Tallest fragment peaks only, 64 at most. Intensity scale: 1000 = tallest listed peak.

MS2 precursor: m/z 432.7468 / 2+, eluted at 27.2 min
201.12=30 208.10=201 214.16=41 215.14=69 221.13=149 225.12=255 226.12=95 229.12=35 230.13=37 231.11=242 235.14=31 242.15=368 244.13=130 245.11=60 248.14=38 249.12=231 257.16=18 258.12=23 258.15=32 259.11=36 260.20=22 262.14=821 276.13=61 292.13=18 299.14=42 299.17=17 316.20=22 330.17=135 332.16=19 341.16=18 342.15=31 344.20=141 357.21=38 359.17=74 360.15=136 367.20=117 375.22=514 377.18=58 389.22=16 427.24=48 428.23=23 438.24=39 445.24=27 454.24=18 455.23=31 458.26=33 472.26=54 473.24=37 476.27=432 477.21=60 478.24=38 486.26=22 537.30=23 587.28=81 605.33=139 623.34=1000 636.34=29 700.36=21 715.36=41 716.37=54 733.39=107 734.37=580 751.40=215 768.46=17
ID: LQFTLDK - 0.99
Modified residues: none; Chemical formula: C40H65N9O12; Precursor error: +4.4 ppm; Cleavages seen: 5 of 6; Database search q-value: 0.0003; Taxon: Galleria mellonella; Order not shown by the fragments: D6-K7
Peak assignments:
201.12=30 [int. LD-CO] 208.10=201 [none] 214.16=41 [a(2)] 215.14=69 [int. TL] 221.13=149 [int. FT-CO] 225.12=255 [b(2)-NH3] 226.12=95 [none] 229.12=35 [int. LD] 230.13=37 [y(4)-NH3^2] 231.11=242 [int. FT-H2O] 235.14=31 [none] 242.15=368 [b(2)] 244.13=130 [y(2)-H2O] 245.11=60 [y(2)-NH3] 248.14=38 [int. QF-CO] 249.12=231 [int. FT] 257.16=18 [none] 258.12=23 [none] 258.15=32 [none] 259.11=36 [none] 260.20=22 [none] 262.14=821 [y(2)] 276.13=61 [int. QF] 292.13=18 [none] 299.14=42 [none] 299.17=17 [none] 316.20=22 [none] 330.17=135 [int. TLD] 332.16=19 [none] 341.16=18 [none] 342.15=31 [none] 344.20=141 [none] 357.21=38 [y(3)-H2O] 359.17=74 [int. QFT-H2O] 360.15=136 [none] 367.20=117 [y(6)-H2O^2] 375.22=514 [y(3)] 377.18=58 [int. QFT] 389.22=16 [b(3)] 427.24=48 [none] 428.23=23 [none] 438.24=39 [none] 445.24=27 [none] 454.24=18 [none] 455.23=31 [none] 458.26=33 [y(4)-H2O] 472.26=54 [b(4)-H2O] 473.24=37 [b(4)-NH3] 476.27=432 [y(4)] 477.21=60 [none] 478.24=38 [none] 486.26=22 [none] 537.30=23 [none] 587.28=81 [none] 605.33=139 [y(5)-H2O] 623.34=1000 [y(5)] 636.34=29 [none] 700.36=21 [b(6)-H2O] 715.36=41 [none] 716.37=54 [none] 733.39=107 [y(6)-H2O] 734.37=580 [y(6)-NH3] 751.40=215 [y(6)] 768.46=17 [none]

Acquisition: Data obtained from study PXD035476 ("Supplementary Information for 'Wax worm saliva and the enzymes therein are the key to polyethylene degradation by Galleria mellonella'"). The sample analysed here came from Galleria mellonella. Sample conditions: material: saliva; time: larva; medium: beeswax. Digestion of the proteins employed trypsin. Recorded on Q Exactive HF.